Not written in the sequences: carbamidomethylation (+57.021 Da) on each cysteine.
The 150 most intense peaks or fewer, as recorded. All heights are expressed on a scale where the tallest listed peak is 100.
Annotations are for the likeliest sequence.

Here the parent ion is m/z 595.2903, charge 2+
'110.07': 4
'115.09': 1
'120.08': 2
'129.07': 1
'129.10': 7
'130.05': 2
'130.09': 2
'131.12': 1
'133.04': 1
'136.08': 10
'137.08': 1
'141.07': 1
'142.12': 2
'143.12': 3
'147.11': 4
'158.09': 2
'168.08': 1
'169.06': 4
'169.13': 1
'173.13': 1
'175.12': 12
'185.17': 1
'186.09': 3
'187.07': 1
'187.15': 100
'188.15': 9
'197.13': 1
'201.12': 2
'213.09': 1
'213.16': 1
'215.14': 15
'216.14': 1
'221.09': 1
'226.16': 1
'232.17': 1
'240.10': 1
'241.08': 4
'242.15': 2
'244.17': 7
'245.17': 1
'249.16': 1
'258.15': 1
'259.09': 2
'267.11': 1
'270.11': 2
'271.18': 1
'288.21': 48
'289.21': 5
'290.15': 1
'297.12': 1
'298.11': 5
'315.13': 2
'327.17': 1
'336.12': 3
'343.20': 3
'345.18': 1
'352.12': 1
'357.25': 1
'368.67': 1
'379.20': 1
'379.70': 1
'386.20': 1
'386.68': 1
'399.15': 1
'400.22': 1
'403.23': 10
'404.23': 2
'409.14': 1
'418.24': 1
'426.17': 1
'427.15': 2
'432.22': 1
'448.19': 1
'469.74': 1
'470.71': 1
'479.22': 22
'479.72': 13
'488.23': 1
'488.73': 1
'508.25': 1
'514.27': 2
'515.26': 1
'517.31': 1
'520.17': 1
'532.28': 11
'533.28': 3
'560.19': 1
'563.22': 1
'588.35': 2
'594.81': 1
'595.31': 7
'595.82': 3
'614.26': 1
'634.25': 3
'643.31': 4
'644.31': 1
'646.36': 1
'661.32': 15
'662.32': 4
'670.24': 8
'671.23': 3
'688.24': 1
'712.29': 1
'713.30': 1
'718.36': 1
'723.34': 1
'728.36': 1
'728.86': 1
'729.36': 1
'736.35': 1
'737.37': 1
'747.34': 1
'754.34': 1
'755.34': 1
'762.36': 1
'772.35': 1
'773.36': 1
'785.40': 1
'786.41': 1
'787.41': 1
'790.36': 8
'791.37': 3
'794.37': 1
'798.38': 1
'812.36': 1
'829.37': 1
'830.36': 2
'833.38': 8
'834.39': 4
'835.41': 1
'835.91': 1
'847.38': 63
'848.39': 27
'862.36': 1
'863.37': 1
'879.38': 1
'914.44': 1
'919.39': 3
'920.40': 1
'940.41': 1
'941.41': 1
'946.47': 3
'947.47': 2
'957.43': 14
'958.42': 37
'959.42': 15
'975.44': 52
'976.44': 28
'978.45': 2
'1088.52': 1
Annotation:
175.12 → y1 +R
288.21 → y2 +L
403.23 → y3 +D
532.28 → y4 +E
661.32 → y5 +E
790.36 → y6 +E
847.38 → y7 +G
975.44 → y8 +Q
488.23 → y8(2+)
1088.52 → y9 +I
215.14 → b2 +TI
343.20 → b3 +Q
400.22 → b4 +G
158.09 → y1-NH3
271.18 → y2-NH3
386.20 → y3-NH3
514.27 → y4-H2O
643.31 → y5-H2O
772.35 → y6-H2O
386.68 → y6-H2O(2+)
829.37 → y7-H2O
830.36 → y7-NH3
957.43 → y8-H2O
958.42 → y8-NH3
479.22 → y8-H2O(2+)
197.13 → b2-H2O
187.15 → a2
169.06 → GE-H2O internal
186.09 → QG internal
187.07 → GE internal
241.08 → EE-H2O internal
242.15 → IQ internal
259.09 → EE internal
297.12 → QGE-H2O internal
315.13 → QGE internal
188.15 → a2 isotope
216.14 → b2 isotope
289.21 → y2 isotope
404.23 → y3 isotope
479.72 → y8-H2O(2+) isotope
488.73 → y8(2+) isotope
533.28 → y4 isotope
644.31 → y5-H2O isotope
662.32 → y5 isotope
773.36 → y6-H2O isotope
791.37 → y6 isotope
848.39 → y7 isotope
959.42 → y8-NH3 isotope
976.44 → y8 isotope
Suggested sequence: TIQGEEEDLR
Posterior probability: 99%
Modified residues: none
Share of listed intensity explained: 76%
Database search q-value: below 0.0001
Source protein: Alpha-soluble NSF attachment protein isoform X1 (NAPA, A0A6J2F8B0)
Protein's organism: Zalophus californianus
Observed mass: 1188.566 Da
Stretches of unproven order: none

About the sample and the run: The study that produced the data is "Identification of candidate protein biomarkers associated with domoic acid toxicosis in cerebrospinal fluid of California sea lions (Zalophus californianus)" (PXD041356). The biological material was derived from Zalophus californianus. Conditions of this sample: material: cerebrospinal fluid; setting: stranded animals in rehabilitation, collected post-mortem. Cleavage enzyme: trypsin. Mass spectrometer used: Orbitrap Fusion Lumos.